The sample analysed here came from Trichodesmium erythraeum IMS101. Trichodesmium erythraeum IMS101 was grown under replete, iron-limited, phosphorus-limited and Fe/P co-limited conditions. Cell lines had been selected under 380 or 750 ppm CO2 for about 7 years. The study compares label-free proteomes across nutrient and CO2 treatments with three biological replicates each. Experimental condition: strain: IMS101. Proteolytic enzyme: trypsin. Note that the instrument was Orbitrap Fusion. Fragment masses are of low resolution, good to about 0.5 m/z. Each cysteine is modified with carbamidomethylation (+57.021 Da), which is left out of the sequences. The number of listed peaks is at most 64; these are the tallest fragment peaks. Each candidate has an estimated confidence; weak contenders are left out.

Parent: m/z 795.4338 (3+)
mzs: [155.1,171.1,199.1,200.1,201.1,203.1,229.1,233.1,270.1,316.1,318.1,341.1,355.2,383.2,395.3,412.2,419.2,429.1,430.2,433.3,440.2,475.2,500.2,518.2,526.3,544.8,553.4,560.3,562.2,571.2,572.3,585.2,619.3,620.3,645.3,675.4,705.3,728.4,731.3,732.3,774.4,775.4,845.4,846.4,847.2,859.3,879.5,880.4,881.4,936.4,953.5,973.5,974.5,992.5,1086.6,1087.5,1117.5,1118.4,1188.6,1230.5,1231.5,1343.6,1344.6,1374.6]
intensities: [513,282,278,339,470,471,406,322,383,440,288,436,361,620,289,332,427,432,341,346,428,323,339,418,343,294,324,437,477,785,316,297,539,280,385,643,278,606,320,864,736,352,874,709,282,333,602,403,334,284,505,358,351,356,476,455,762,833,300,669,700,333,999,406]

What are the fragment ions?
y4	433.3
y5	562.2
y6	675.4
y7	774.4
y8	845.4
y9	973.5
y10	1086.6
b3	270.1
b4	383.2
b5	440.2
b6	553.4
y11-H2O++	585.2
y7 M+1	775.4

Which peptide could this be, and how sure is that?
VGLLGLPM[Oxidation]ASELTLQAVLENGSR [99%]

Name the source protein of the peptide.
Sulfotransferase (Tery_1487, Q115P9), residues 293 to 315.

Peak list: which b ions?
b3, b4, b5 and b6.